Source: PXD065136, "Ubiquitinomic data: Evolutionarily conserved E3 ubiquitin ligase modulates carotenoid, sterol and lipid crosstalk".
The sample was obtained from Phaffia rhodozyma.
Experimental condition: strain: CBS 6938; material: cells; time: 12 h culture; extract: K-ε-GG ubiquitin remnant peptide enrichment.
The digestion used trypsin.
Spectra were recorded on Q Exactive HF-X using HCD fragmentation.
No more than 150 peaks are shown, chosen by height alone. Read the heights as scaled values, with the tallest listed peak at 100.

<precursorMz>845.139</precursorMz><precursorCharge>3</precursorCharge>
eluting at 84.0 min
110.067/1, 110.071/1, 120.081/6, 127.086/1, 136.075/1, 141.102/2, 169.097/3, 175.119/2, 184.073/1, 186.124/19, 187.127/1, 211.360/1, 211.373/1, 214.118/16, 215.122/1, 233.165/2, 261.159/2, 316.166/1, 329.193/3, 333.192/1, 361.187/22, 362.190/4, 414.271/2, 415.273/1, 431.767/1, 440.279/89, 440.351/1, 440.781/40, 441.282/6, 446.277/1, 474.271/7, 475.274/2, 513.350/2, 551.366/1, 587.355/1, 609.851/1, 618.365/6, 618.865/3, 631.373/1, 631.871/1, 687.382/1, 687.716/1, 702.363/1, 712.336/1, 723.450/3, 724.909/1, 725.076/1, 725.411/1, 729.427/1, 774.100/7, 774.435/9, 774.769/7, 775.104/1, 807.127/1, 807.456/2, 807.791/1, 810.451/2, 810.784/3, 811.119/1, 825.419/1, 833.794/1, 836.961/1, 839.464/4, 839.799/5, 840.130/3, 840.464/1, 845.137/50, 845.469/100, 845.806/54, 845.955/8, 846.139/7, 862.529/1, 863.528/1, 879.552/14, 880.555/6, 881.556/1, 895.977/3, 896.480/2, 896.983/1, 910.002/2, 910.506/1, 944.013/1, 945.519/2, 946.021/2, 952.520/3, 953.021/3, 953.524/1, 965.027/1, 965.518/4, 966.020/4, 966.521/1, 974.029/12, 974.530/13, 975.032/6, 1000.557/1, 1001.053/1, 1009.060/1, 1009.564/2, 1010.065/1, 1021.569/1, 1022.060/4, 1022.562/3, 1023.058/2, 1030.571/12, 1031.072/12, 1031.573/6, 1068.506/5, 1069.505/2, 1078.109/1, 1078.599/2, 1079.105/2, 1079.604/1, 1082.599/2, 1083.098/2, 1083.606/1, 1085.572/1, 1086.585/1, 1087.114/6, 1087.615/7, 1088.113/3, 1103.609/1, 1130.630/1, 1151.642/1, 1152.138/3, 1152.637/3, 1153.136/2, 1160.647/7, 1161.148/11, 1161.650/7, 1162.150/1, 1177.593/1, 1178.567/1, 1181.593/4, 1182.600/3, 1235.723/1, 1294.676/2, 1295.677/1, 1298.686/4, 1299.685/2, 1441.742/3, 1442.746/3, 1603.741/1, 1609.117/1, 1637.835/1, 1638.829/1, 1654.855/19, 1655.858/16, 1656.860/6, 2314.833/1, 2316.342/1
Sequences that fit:
- NVFIIGATNRPDQLDPALLRPGR (firm)
PTMs: none | Formula: C112H185N35O32 | Calculated monoisotopic mass: 2532.3925 Da | Intensity explained: 88% | Bonds covered: 12 of 22 | From protein: Aaa atpase (A0A0F7SSW6) | Species: Phaffia rhodozyma | Neutral mass: 2532.395 Da | Order not shown by the fragments: T8-D12, Q13-D15, P16-R20
Annotated peaks:
175.119,y1
329.193,y3
879.552,y8
440.279,y8^2+
1235.723,y11
618.365,y11^2+
910.002,y16^2+
945.519,y17^2+
974.029,y18^2+
1030.571,y19^2+
1087.114,y20^2+
725.076,y20^3+
1160.647,y21^2+
774.100,y21^3+
807.127,y22^3+
214.118,b2
361.187,b3
474.271,b4
587.355,b5
1298.686,b12
1654.855,b15
1151.642,b21^2+
862.529,y8-NH3
431.767,y8-NH3^2+
609.851,y11-NH3^2+
965.027,y18-H2O^2+
965.518,y18-NH3^2+
1021.569,y19-H2O^2+
1022.060,y19-NH3^2+
1078.109,y20-H2O^2+
1078.599,y20-NH3^2+
1152.138,y21-NH3^2+
1637.835,b15-NH3
186.124,a2
333.192,a3
446.277,a4
839.464,precursor-NH3^3+
845.137,precursor^3+
141.102,int(PA-CO)
169.097,int(PA)
233.165,int(FI-CO)
261.159,int(FI)
551.366,int(PALLR)
120.081,F immonium
187.127,a2 isotope
215.122,b2 isotope
362.190,b3 isotope
440.781,y8^2+ isotope
441.282,y8^2+ 2nd isotope
475.274,b4 isotope
618.865,y11^2+ isotope
725.411,y20^3+ isotope
774.435,y21^3+ isotope
774.769,y21^3+ 2nd isotope
775.104,y21^3+ 3rd isotope
807.456,y22^3+ isotope
807.791,y22^3+ 2nd isotope
839.799,precursor-NH3^3+ isotope
840.130,precursor-NH3^3+ 2nd isotope
840.464,precursor-NH3^3+ 3rd isotope
845.469,precursor^3+ isotope
845.806,precursor^3+ 2nd isotope
846.139,precursor^3+ 3rd isotope
863.528,y8-NH3 isotope
880.555,y8 isotope
881.556,y8 2nd isotope
910.506,y16^2+ isotope
946.021,y17^2+ isotope
966.020,y18-NH3^2+ isotope
966.521,y18-NH3^2+ 2nd isotope
974.530,y18^2+ isotope
975.032,y18^2+ 2nd isotope
1022.562,y19-NH3^2+ isotope
1023.058,y19-NH3^2+ 2nd isotope
1031.072,y19^2+ isotope
1031.573,y19^2+ 2nd isotope
1079.105,y20-NH3^2+ isotope
1079.604,y20-NH3^2+ 2nd isotope
1087.615,y20^2+ isotope
1088.113,y20^2+ 2nd isotope
1152.637,y21-NH3^2+ isotope
1153.136,y21-NH3^2+ 2nd isotope
1161.148,y21^2+ isotope
1161.650,y21^2+ 2nd isotope
1162.150,y21^2+ 3rd isotope
1299.685,b12 isotope
1638.829,b15-NH3 isotope
1655.858,b15 isotope
1656.860,b15 2nd isotope